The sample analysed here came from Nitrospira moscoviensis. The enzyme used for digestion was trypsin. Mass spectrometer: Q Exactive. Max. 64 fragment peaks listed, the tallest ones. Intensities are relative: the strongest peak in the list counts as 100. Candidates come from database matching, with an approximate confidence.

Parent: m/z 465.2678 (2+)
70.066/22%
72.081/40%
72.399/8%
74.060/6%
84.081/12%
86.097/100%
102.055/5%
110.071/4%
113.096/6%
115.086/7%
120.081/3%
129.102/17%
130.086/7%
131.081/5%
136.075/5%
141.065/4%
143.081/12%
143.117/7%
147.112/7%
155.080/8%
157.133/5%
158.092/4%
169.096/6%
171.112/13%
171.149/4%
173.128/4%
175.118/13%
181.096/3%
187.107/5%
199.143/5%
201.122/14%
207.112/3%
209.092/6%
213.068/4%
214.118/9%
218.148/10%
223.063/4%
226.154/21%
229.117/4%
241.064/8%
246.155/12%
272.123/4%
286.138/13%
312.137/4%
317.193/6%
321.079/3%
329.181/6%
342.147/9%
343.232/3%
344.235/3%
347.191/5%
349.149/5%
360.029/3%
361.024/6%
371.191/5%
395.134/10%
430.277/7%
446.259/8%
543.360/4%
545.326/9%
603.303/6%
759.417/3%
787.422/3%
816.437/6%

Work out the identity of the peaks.
147.112 y1 +K, 218.148 y2 +A, 347.191 y3 +E, 446.259 y4 +V, 545.326 y5 +V, 759.417 y7 +DV, 816.437 y8 +G, 171.112 b2 +LG, 286.138 b3 +D, 129.102 y1-H2O, 130.086 y1-NH3, 201.122 y2-NH3, 329.181 y3-H2O, 143.117 a2, 171.149 internal VV-CO, 199.143 internal VV, 229.117 internal VE, 272.123 internal GDV, 371.191 internal GDVV, 72.081 imm V, 84.081 imm K-NH3, 86.097 imm L/I, 102.055 imm E

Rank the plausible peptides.
- LGDVVVEAK (99%)